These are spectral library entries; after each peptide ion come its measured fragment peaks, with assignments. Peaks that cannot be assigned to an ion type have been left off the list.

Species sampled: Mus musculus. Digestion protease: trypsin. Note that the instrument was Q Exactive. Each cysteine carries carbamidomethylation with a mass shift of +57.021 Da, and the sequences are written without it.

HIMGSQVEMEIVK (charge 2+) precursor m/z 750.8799
101.071 18 Imm-Q
102.055 14 Imm-E
104.053 13 Imm-M
110.071 76 Imm-H
129.102 55 y1-H2O
130.086 21 y1-NH3
147.112 29 y1
201.122 28 int VE-CO
213.159 5 int IV
223.155 100 a2
229.118 6 int VE
246.181 16 y2
251.149 48 b2
261.090 6 int EM
359.265 6 y3
364.178 23 b3-H2O
377.188 5 b7²⁺
441.708 8 b8²⁺
488.303 7 y4
498.231 4 b9-H2O²⁺
619.351 6 y5
636.280 7 b6-H2O
654.303 6 b6
748.386 6 y6
753.367 13 b7
882.412 25 b8
1013.465 8 b9
1119.563 16 y10
1142.488 37 b10
1250.607 71 y11
1255.573 17 b11
1363.677 6 y12
Estimated confidence: almost certain, 99%

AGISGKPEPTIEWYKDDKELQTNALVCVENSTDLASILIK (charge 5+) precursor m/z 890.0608
101.071 18 a2
102.055 30 Imm-E
129.102 66 y1-H2O
130.086 23 y1-NH3
133.043 31 Imm-C(cam)
136.075 46 Imm-Y
147.112 37 y1
159.091 27 Imm-W
187.143 18 y3²⁺
242.149 14 b3
260.196 21 y2
329.182 20 b4
373.277 14 y3
514.295 27 b6
573.395 31 y5
644.433 61 y6
683.845 19 b13²⁺
757.512 37 y7
872.533 47 y8
929.132 51 b25³⁺
935.432 14 b17-H2O²⁺
944.450 15 b17²⁺
973.579 66 y9
1008.496 24 b18²⁺
1060.614 29 y10
1073.010 19 b19²⁺
1174.666 47 y11
1180.597 37 b12
1193.583 37 b21²⁺
1286.668 17 y12-NH3
2655.262 100 b24-NH3
2672.291 90 b24
Estimated confidence: almost certain, 99%

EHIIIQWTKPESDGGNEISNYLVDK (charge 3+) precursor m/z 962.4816
110.071 10 Imm-H
129.102 48 y1-H2O
130.086 8 y1-NH3
136.075 11 Imm-Y
147.112 12 y1
159.091 5 Imm-W
173.128 6 int IS-CO
199.107 4 int PE-CO
199.180 5 int II-CO
201.123 4 int IS
202.081 5 int SN
215.102 4 int VD
227.101 5 int PE
227.175 8 int II
230.149 6 int TK
239.113 4 a2
242.149 11 int IQ
249.097 56 b2-H2O
262.139 24 y2
267.108 100 b2
288.132 3 int WT
355.233 9 int IIQ
361.206 20 y3
362.180 33 b3-H2O
365.143 4 int SNY
380.191 100 b3
428.228 5 int IQW
465.281 3 a4
474.290 13 y4
475.263 22 b4-H2O
493.276 36 b4
529.274 5 int IQWT
588.351 5 b5-H2O
606.362 17 b5
637.352 10 y5
716.403 3 b6-H2O
734.415 15 b6
751.397 9 y6
838.429 27 y7
868.893 9 y16²⁺
902.489 4 b7-H2O
903.458 3 b7-NH3
920.486 10 b7
932.945 10 y17²⁺
951.512 15 y8
1003.530 4 b8-H2O
1021.536 5 b8
1076.506 3 y19²⁺
1080.549 7 y9
1188.582 4 y21-NH3²⁺
1197.079 8 y21²⁺
1197.580 18 b21-H2O²⁺
1198.066 6 b21-NH3²⁺
1253.629 16 y22²⁺
1308.631 12 y12
1510.685 6 y14
1719.750 5 y16-NH3
1736.774 23 y16
1965.916 11 y18
2152.003 20 y19
2263.042 29 y20-NH3
2280.057 13 y20
2506.226 24 y22
2619.277 24 y23
Estimated confidence: almost certain, 99%

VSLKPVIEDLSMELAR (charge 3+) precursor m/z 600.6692
102.055 5 Imm-E
104.053 4 Imm-M
158.092 3 y1-NH3
159.112 6 a2
169.133 6 int PV-CO
173.128 2 int SL-CO
175.118 14 y1
185.128 1 int LA
187.107 7 b2
191.084 4 int SM-CO
197.128 7 int PV
201.123 10 int SL
215.138 2 int IE-CO
219.080 3 int SM
227.066 3 int ED-H2O
229.132 4 y2-NH3
242.185 5 int LK
243.132 3 int IE
245.075 3 int ED
246.155 5 y2
261.090 3 int ME
282.181 4 b3-H2O
310.212 5 int PVI
325.222 2 int KPV
329.218 2 int SLK
342.211 3 y3-NH3
348.121 6 int SME
358.160 4 int IED
359.238 17 y3
374.174 2 int MEL
428.284 3 b4
438.307 3 int LKPV
439.253 5 int PVIE
461.204 2 int LSME
470.269 2 y4-H2O
471.254 2 y4-NH3
488.281 31 y4
525.339 3 b5
554.279 14 int PVIED
596.413 4 a6
619.321 41 y5
624.405 22 b6
667.366 2 int PVIEDL
686.861 2 y12²⁺
688.342 3 y6-H2O
706.352 100 y6
709.496 2 a7
737.489 15 b7
801.425 2 y7-H2O
819.436 21 y7
866.531 5 b8
916.454 2 y8-H2O
934.462 26 y8
981.559 43 b9
1045.499 4 y9-H2O
1046.485 1 y9-NH3
1063.504 15 y9
1163.665 1 b11-H2O
1176.583 5 y10
1354.694 2 y12-H2O
1355.680 2 y12-NH3
1372.713 7 y12
Estimated confidence: almost certain, 99%